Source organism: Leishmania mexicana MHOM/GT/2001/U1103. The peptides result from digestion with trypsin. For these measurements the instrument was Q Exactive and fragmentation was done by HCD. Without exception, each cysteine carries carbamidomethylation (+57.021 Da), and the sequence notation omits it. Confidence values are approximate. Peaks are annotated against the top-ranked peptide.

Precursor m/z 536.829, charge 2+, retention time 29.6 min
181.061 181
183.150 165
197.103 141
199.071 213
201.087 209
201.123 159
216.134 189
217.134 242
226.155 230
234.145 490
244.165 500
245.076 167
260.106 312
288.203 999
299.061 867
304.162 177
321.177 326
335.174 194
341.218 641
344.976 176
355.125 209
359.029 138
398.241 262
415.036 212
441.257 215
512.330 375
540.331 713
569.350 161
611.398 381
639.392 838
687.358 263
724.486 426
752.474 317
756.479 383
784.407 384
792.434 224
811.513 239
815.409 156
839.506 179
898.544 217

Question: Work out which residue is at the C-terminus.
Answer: Residue: lysine (K).

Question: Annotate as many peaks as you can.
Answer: y2 at 234.15, y3 at 321.18, b4 at 441.26, b5 at 540.33, b6 at 639.39, b7 at 752.47, b8 at 839.51, y2-H2O at 216.13, b2-NH3 at 197.10, a5 at 512.33, a6 at 611.40, a7 at 724.49, a8 at 811.51

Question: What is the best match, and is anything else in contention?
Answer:
1) GRLNVVLSSK [secure, 99%]

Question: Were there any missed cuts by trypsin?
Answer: Uncut after R2; total 1.